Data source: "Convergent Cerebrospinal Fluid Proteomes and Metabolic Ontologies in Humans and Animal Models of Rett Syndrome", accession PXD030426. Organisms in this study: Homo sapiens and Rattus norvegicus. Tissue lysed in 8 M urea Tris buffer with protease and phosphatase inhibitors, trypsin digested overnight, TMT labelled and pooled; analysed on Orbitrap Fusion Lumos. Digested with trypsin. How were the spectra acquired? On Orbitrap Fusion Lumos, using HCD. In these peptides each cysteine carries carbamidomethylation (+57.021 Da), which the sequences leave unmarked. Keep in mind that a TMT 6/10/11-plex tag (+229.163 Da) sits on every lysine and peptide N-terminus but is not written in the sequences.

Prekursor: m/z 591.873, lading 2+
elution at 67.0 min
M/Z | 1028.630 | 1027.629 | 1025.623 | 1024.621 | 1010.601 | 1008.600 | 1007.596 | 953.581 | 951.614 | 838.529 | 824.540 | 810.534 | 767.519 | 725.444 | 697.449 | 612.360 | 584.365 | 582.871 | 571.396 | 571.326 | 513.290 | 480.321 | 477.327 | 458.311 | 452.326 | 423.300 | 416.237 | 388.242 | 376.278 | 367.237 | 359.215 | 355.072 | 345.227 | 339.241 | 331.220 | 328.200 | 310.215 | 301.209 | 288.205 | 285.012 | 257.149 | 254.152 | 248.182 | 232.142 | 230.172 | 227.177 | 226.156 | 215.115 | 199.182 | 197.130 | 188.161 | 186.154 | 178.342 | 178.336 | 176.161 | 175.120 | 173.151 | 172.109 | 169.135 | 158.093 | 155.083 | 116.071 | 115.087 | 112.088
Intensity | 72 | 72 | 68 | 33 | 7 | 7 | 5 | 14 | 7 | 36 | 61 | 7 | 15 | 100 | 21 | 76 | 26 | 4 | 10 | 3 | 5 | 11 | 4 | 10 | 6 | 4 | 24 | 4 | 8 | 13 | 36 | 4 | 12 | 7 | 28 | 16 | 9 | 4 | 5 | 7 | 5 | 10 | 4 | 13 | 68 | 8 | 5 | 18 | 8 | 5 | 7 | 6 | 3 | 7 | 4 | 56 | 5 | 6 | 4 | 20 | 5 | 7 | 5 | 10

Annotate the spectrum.
b5 725.444, b4 612.360, cleaved tag 230.172, y8 824.540, y1 175.120, b1 359.215, b6 838.529, a1 331.220, a4 584.365, b2 416.237, a5 697.449, y1-NH3 158.093, y2-NH3 215.115, y3-NH3 328.200, y7 767.519, GPVL internal 367.237, y2 232.142, y3 345.227, GPV internal 254.152, y5 571.396, y4 458.311, Imm-R-NH3 112.088, PVL internal 310.215, LI internal 227.177, LI-CO internal 199.182, b7 951.614, a6 810.534, b3 513.290, PV internal 197.130, GP internal 155.083, PV-CO internal 169.135, prec-H2O++ 582.871, a2 388.242, PVLI internal 423.300

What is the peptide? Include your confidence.
EGPVLILGR
Probability: 0.99
Not ruled out: n/a

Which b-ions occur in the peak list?
b1, b2, b3, b4, b5, b6 and b7.

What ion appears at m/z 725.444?
The ion b5 accounts for m/z 725.444: the first 5 residues (EGPVL), charge 1+.

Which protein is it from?
Peptidyl-glycine alpha-amidating monooxygenase (PAM, P19021, Homo sapiens), residues 611 to 619.